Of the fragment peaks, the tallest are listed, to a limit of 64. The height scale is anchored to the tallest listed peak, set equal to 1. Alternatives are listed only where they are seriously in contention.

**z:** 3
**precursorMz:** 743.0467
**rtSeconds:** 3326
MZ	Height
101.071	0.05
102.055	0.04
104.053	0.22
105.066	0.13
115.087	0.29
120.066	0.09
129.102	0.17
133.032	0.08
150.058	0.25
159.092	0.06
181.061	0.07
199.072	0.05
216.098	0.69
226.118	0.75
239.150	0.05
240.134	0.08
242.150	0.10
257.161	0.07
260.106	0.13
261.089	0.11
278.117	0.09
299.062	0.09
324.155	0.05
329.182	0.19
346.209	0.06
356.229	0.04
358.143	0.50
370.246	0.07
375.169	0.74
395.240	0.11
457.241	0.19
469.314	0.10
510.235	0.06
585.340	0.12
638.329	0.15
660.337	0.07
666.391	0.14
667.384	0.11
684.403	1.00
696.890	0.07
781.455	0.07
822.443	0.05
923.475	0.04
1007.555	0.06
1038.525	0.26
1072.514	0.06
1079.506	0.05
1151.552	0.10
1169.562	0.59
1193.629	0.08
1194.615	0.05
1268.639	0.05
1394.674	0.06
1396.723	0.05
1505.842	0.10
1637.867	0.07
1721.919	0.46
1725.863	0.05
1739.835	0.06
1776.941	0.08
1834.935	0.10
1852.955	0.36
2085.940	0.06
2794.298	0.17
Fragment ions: y_1+ +M 150.058, y_2+ +Q 278.117, y_3+ +P 375.169, b_2+ +SQ 216.098, b_3+ +L 329.182, b_4+ +Q 457.241, b_5+ +K 585.340, b_6+ +V 684.403, b_7+ +P 781.455, b_9+ +PE 1007.555, b_10+ +W 1193.629, b_12++ +KA 696.890, b_13+ +L 1505.842, b_15+ +TD 1721.919, b_16+ +M 1852.955, y_2-H2O+ 260.106, y_2-NH3+ 261.089, y_3-NH3+ 358.143, b_2-NH3+ 199.072, b_6-H2O+ 666.391, b_16-H2O+ 1834.935, PQ internal 226.118, QL internal 242.150, QK internal 257.161, PPE internal 324.155, QKV internal 356.229, LQK internal 370.246, LQKV internal 469.314, PPEW internal 510.235, PPEWK internal 638.329, imm. Q 101.071, imm. E 102.055, imm. M 104.053, imm. W 159.092
Rank 1: SQLQKVPPEWKALTDMPQM
Confidence in the match: 0.99
Formula: C99H159N25O29S2
Monoisotopic mass: 2226.1177 Da
Share of listed intensity explained: 69%
Bonds covered: 14 of 18
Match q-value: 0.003
Stretches of unproven order: S1-Q2, P8-E9, K11-A12, T14-D15

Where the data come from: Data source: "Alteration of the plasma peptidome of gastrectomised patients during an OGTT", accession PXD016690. The origin of the sample is Homo sapiens. Sample details: material: blood plasma; extract: acetonitrile precipitation and HLB solid-phase extraction (peptides). No protease step here; the peptides were measured undigested. The instrument used was Q Exactive.